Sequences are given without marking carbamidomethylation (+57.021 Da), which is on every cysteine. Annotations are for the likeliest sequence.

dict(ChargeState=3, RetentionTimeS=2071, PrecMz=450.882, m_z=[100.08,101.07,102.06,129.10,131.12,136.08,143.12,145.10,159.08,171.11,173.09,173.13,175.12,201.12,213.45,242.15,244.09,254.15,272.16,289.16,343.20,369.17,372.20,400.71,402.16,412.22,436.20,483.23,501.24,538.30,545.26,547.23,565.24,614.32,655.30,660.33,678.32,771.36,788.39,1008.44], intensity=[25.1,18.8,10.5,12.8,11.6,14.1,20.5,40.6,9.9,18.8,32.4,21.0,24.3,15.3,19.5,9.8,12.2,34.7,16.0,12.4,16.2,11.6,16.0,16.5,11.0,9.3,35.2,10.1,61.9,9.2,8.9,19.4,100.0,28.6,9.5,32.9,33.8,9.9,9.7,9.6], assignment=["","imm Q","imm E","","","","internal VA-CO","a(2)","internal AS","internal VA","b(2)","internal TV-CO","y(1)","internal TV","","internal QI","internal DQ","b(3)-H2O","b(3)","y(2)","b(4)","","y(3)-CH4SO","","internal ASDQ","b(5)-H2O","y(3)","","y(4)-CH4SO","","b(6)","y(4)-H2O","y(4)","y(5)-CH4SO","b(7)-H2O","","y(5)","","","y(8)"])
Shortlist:
#1 ATVASDQIEM(+15.99)NR (99%)
PTMs: oxidation on M10; Elemental formula: C53H91N17O22S; Calculated mass: 1349.6245 Da; Explained intensity: 78%; Cleavages seen: 9 of 11; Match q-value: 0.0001; Protein's organism: Mus musculus; Measured neutral mass: 1349.624 Da; Order not fixed by the main ion series: A1-T2, S5-D6

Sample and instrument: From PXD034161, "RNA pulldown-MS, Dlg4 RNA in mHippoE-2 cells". Organism: Mus musculus. Experimental condition: strain: mHippoE-2; material: hippocampal cell line lysate; extract: RNA pulldown, streptavidin-agarose, biotin elution. Digestion enzyme: trypsin. The data come from Q Exactive HF.